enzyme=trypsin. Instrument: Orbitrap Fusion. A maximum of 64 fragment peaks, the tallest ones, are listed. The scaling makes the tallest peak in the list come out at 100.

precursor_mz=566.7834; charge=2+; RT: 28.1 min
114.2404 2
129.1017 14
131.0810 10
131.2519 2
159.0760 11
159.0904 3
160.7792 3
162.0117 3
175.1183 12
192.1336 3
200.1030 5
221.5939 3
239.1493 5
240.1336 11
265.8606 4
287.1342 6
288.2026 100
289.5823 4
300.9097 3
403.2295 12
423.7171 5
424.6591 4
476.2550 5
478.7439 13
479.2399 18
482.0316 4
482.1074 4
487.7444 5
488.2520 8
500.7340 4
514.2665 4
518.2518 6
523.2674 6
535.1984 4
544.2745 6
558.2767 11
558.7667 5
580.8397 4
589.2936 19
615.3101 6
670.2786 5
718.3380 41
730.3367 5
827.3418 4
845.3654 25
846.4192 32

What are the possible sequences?
SAQKEADDLR [near certain, 99%]

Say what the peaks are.
175.12,y1
288.20,y2
403.23,y3
518.25,y4
589.29,y5
718.34,y6
846.42,y7
423.72,y7²⁺
487.74,y8²⁺
523.27,y9²⁺
159.08,b2
287.13,b3
544.27,b5
615.31,b6
730.34,b7
845.37,b8
478.74,y8-H2O²⁺
479.24,y8-NH3²⁺
514.27,y9-H2O²⁺
827.34,b8-H2O
131.08,a2
558.28,precursor-NH3²⁺
200.10,internal AQ

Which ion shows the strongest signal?
The m/z 288.2026 peak is y2, meaning the last 2 residues (LR), charge 1+.

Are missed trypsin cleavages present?
1, after K4.

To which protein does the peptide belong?
Serine--tRNA ligase (serS, A0AA41K7L5, Enterocloster citroniae), residues 42 to 51 (other genes whose proteins hold it: 1).

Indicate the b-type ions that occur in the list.
b2, b3, b5, b6, b7 and b8.